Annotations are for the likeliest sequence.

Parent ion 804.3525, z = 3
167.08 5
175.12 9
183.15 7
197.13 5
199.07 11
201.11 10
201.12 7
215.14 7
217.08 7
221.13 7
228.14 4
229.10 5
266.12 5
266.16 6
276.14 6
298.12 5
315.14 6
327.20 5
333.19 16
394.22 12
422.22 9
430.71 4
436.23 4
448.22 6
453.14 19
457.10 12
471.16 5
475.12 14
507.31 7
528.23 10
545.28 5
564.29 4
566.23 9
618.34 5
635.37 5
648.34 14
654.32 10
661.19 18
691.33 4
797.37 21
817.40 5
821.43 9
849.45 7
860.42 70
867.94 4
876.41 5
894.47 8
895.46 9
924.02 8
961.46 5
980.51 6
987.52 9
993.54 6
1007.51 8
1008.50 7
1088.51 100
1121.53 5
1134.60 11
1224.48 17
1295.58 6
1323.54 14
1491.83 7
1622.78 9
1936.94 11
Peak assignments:
ion	m/z
y2 +WK	333.19
y3 +D	448.22
y5 +TV	648.34
y7 +PD	860.42
y7++	430.71
y9 +PM	1088.51
y12++ +HGV	691.33
y17	1936.94
b4	475.12
b5 +W	661.19
b11	1224.48
b12 +V	1323.54
b4-H2O	457.10
internal VP	197.13
internal SE-H2O	199.07
internal PM-CO	201.11
internal TV	201.12
internal SE	217.08
internal PM	229.10
internal GAH	266.12
internal WQ	315.14
internal PDTVD	528.23
Peptide: C[Pyro-carbamidomethyl]DSEWQLGAHGVPMPDTVDWK (confidence 0.70); anything else (confidence 0.30)
Neutral mass: 2410.036 Da

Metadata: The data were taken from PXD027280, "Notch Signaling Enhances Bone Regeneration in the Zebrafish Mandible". The origin of the sample is Danio rerio. Experimental condition: material: regenerating mandible tissue. The protein sample was treated with trypsin for digestion. Source instrument: Q Exactive HF. Fragments with a clear isotope pattern were recalculated as singly charged ions.